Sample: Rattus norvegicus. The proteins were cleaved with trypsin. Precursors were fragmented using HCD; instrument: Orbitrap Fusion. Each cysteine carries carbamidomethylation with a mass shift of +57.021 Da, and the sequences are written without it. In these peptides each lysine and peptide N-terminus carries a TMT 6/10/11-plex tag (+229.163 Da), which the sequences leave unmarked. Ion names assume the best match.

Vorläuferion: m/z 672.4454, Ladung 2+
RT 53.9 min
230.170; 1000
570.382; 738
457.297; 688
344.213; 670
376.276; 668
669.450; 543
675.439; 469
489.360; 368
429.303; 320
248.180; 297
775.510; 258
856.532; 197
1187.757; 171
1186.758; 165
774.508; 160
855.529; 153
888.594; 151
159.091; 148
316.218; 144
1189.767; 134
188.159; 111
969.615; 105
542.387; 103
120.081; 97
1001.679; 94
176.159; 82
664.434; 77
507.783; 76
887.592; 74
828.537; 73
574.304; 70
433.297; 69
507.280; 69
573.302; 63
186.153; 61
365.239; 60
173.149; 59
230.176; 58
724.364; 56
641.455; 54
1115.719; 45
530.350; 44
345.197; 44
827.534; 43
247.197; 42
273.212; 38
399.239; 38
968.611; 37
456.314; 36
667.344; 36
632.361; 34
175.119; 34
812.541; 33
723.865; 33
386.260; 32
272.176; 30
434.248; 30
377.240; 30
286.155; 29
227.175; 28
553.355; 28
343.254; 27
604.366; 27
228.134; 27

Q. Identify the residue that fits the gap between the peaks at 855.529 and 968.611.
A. The interval measures 113.082 and matches leucine or isoleucine (L/I), residue mass 113.084.

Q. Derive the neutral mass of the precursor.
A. Take the m/z, subtract 1.00728, multiply what remains by 2, and you get 1342.876 Da.

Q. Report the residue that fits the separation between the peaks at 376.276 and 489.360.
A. The step is 113.084; leucine or isoleucine (L/I) has residue mass 113.084 and matches it.

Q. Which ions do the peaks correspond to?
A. 376.276 [y1], 489.360 [y2], 675.439 [y3], 774.508 [y4], 887.592 [y5], 344.213 [b1], 457.297 [b2], 570.382 [b3], 669.450 [b4], 855.529 [b5], 968.611 [b6], 553.355 [b3-NH3], 316.218 [a1], 429.303 [a2], 542.387 [a3], 641.455 [a4], 827.534 [a5], 227.175 [internal-LL], 286.155 [internal-VW], 399.239 [internal-LVW], 159.091 [imm W], 230.170 [intact tag]

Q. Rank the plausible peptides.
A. NLLVWIK (0.99)

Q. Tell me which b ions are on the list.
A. b1, b2, b3, b4, b5 and b6.

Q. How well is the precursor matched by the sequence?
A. Against the calculated m/z of 672.4444, the error is +1.5 ppm.

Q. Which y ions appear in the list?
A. y1, y2, y3, y4 and y5.

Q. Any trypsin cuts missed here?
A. No site was missed.